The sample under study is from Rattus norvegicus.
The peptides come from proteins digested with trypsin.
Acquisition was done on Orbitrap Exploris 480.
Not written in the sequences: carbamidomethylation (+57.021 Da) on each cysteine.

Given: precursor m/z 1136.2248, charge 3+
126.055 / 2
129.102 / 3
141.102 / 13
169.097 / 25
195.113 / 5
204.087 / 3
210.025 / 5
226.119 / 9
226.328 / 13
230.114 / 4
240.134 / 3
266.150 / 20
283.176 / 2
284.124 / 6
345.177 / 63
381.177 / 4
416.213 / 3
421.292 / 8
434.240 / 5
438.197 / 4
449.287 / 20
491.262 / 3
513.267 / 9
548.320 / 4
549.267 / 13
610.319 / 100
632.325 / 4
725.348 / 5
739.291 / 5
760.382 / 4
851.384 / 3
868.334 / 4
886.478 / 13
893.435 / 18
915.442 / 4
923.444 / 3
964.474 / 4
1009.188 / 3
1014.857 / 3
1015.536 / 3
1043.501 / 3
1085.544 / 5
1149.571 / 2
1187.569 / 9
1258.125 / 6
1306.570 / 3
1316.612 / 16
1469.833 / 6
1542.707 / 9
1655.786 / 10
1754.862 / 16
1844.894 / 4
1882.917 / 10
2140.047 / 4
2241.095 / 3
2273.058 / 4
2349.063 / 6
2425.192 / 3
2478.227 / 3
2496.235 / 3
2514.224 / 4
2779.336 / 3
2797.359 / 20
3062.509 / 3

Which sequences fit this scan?
VLVHPPQDGEDEPELVQKETTTAPADPPAPAGT [almost certain]

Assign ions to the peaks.
141.102	internal AP-CO
169.097	internal AP
195.113	internal PP
226.119	internal PQ
230.114	y3-H2O
240.134	internal APA
266.150	internal PPA
284.124	internal PAD
345.177	y4
381.177	internal PADP
416.213	y5
421.292	a4
434.240	internal PPAPA
438.197	internal PPQD
449.287	b4
491.262	internal PPAPAG
513.267	y6
549.267	internal PADPPA
610.319	y7
725.348	y8
886.478	b8
893.435	y10
964.474	y11
1187.569	b11
1316.612	b12
1542.707	b14
1655.786	b15
1754.862	b16
1882.917	b17
2140.047	b19
2241.095	b20
2425.192	b22-H2O
2496.235	b23-H2O
2514.224	b23
2779.336	b26-H2O
2797.359	b26
3062.509	b29

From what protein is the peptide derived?
ATP-dependent Clp protease proteolytic subunit (Clpp, A6KQT9), residues 301 to 333.

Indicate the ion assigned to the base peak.
m/z 610.319, ion y7, the last 7 residues (PPAPAGT), charge 1+.

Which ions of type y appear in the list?
y4, y5, y6, y7, y8, y10 and y11.

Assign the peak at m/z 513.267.
The identity of the m/z 513.267 peak is y6: the last 6 residues (PAPAGT), charge 1+.